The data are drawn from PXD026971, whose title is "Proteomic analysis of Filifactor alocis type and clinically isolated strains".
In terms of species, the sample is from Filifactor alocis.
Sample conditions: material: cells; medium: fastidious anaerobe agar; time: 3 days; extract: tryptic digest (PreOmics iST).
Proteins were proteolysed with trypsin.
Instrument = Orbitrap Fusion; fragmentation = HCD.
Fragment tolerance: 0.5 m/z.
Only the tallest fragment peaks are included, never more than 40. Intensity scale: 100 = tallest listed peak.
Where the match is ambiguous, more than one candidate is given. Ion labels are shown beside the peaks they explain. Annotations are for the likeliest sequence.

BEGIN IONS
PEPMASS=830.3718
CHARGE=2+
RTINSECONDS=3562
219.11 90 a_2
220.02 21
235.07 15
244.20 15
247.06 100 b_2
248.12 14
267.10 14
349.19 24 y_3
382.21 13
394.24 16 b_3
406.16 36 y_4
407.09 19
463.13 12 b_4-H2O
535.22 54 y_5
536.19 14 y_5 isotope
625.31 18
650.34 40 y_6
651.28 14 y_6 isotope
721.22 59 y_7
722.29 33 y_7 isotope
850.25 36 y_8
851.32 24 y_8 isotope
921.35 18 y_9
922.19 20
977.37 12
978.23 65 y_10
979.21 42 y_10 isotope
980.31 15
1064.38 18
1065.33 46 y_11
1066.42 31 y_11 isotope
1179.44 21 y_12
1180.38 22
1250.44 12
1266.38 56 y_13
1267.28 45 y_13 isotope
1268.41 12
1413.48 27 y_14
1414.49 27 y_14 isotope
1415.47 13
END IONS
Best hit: VFFSNSGAEAN(deam)EGAMK - good, 95%
Modified residues: deamidation on N11
Calculated monoisotopic mass: 1658.7246 Da
Precursor error: +2.7 ppm
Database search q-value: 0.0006
From protein: Acetylornithine aminotransferase (argD, D6GTY0)
Protein's organism: Filifactor alocis
Measured neutral mass: 1658.729 Da